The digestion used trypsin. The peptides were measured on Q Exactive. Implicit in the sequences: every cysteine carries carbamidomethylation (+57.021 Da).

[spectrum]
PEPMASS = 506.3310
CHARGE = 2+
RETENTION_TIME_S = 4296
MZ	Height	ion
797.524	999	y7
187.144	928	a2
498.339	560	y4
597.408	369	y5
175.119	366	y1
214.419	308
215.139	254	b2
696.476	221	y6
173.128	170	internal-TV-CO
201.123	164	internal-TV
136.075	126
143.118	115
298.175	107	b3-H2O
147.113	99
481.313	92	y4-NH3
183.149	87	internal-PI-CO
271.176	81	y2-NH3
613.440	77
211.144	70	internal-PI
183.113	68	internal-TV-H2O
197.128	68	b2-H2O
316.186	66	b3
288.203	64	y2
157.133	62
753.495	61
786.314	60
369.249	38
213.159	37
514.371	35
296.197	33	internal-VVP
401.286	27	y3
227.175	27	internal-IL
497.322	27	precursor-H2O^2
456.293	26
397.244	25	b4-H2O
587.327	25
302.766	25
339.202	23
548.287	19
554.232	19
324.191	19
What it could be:
  TLTVVPILR [99%]
PTMs: none
Elemental formula: C47H86N12O12
Calculated monoisotopic mass: 1010.6488 Da
Precursor mass error: -1.4 ppm
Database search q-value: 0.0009